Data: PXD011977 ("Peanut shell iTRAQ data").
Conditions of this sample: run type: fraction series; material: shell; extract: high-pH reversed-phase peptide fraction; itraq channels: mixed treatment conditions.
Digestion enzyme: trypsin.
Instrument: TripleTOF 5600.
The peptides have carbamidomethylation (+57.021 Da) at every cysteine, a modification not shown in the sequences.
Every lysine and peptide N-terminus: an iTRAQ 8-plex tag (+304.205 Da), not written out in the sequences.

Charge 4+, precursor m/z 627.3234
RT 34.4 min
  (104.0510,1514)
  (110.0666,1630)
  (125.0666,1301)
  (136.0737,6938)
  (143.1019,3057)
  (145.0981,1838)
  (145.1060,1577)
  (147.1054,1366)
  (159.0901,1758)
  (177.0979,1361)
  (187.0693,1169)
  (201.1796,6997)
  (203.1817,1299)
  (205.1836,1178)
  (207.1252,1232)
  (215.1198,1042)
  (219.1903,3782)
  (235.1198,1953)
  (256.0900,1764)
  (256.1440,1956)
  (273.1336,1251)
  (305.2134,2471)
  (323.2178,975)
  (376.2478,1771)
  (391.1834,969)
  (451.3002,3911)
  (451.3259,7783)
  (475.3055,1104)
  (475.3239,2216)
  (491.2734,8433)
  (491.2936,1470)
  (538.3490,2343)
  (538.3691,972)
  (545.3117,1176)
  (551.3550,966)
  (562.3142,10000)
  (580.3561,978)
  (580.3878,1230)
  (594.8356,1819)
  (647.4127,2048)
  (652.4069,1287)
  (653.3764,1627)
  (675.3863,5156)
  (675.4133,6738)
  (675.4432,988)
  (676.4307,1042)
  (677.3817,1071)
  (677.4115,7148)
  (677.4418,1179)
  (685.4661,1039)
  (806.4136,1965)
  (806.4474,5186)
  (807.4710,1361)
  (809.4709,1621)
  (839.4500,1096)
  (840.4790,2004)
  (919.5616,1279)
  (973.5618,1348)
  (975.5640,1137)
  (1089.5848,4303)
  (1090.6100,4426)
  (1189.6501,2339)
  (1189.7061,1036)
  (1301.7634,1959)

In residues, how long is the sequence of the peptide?
Peptide length = 18 residues.

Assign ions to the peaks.
y(1) +K = 451.3259; y(2) +E = 580.3561; y(3) +P = 677.4115; y(4) +Y = 840.4790; b(1) +A = 376.2478; b(2) +D = 491.2734; b(3) +A = 562.3142; b(4) +L = 675.3863; b(5) +M = 806.4474; Imm-M = 104.0510; Imm-Y = 136.0737; intact tag = 305.2134

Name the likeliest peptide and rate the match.
- ADALMLSGESAMGQYPEK: 99%

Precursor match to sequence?
Theory gives m/z 627.3249; the error is then -2.4 ppm.

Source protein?
Pyruvate kinase (Ahy_A09g043544, A0A445BII9), residues 460 to 477; number of other genes with the same peptide: 2.

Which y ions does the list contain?
y1, y2, y3 and y4.

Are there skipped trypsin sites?
Missed sites: 0.